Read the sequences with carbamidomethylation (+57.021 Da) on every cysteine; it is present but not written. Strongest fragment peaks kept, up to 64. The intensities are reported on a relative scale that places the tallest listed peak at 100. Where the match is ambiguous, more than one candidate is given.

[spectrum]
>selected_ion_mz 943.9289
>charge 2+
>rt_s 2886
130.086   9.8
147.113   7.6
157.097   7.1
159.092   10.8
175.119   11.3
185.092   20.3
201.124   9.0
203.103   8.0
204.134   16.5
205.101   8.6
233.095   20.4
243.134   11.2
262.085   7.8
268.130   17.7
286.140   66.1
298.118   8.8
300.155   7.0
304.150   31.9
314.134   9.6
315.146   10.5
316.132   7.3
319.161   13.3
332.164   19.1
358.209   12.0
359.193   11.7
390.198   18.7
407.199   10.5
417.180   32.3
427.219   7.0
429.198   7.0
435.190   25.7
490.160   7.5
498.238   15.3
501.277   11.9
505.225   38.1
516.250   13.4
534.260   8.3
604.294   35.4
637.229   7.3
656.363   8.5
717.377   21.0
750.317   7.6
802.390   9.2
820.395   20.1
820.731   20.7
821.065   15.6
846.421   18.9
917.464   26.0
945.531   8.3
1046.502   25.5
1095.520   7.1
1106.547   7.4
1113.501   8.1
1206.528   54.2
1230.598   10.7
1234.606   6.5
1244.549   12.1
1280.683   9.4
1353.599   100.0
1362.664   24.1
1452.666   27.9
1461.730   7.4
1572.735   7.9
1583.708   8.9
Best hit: TTTMVFCEAEIVDADGK (confident)
Calculated mass: 1885.8438 Da; Mass error: -0.3 ppm; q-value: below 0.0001; Taxon: Cupriavidus necator; Neutral mass: 1885.843 Da; Order taken from the database: none
Peaks accounted for:
147.113 y1
204.134 y2
319.161 y3
390.198 y4
505.225 y5
604.294 y6
717.377 y7
846.421 y8
917.464 y9
1046.502 y10
1206.528 y11
1353.599 y12
1452.666 y13
1583.708 y14
203.103 b2
304.150 b3
435.190 b4
534.260 b5
130.086 y1-NH3
185.092 b2-H2O
286.140 b3-H2O
417.180 b4-H2O
516.250 b5-H2O
407.199 a4
205.101 int(TM-CO)
233.095 int(TM)
243.134 int(EI)
332.164 int(TMV)
490.160 int(CEAE)

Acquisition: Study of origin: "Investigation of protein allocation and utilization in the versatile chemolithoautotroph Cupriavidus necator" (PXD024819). The sample was obtained from Cupriavidus necator H16. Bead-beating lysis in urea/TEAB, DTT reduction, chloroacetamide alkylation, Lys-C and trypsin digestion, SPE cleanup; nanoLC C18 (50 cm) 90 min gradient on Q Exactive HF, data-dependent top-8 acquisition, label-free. Sample conditions: strain: H16 (DSM 428); genome: GCA_000009285.2; material: whole cells; setting: chemostat steady state; medium: minimal medium, ammonium limitation (fructose carbon source); dilution rate: 0.20 per hour. enzyme=trypsin. The fragmentation method was HCD, and the measurements were made on Q Exactive HF.